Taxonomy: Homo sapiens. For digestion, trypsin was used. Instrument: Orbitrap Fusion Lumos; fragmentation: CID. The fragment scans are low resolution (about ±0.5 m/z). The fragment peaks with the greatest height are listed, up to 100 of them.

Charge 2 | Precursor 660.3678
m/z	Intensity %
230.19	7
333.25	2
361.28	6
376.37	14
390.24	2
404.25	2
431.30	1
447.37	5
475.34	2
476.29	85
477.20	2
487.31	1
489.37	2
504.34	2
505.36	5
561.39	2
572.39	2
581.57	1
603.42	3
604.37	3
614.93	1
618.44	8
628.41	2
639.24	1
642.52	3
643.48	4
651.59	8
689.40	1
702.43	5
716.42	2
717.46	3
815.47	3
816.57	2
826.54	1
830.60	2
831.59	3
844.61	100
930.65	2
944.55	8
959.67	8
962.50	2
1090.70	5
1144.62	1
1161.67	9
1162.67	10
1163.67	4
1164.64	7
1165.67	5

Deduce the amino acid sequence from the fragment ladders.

For precursor m/z 660.3678 and charge 2+: neutral mass 1318.721 Da.

Series: y; read from: C-terminus; start: water plus a proton (19.018):
y1 376.37: +357.35 = K(+229.16)
y2 505.36: +128.99 = E
y3 618.44: +113.08 = L/I
y5 844.61: +226.17 = perhaps E + P, or L/I + L/I (order unknown)
y6 959.67: +115.06 = D
Subtract the last y ion from the whole peptide (MH+): 360.06 = M with the terminal +229.16

b ladder from the N-terminus, baseline proton = 1.007:
b1 361.28: +360.27 = M with the terminal +229.16
b2 476.29: +115.01 = D
b4 702.43: +226.14 = perhaps E + P, or L/I + L/I (order unknown)
b5 815.47: +113.04 = L/I
b6 944.55: +129.08 = E
Gap between the last b ion and the whole peptide (MH+, less water): 357.17 = K(+229.16)

Reading, N- to C-terminus: (tmt)-MD<226.14>LEK(tmt) (unresolved stretches are given as masses). Read L as L or I.

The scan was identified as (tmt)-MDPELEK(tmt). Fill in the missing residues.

PE accounts for the 226.14 gap (calc. 226.095).
The whole peptide comes to 1318.721 Da, against 1318.721 measured.

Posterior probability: 99%
Annotated peaks:
333.25	a1
361.28	b1
376.37	y1
476.29	b2
477.20	b2 13C
505.36	y2
618.44	y3
651.59	parent-H2O++
702.43	b4
815.47	b5
826.54	y5-H2O
844.61	y5
944.55	b6
959.67	y6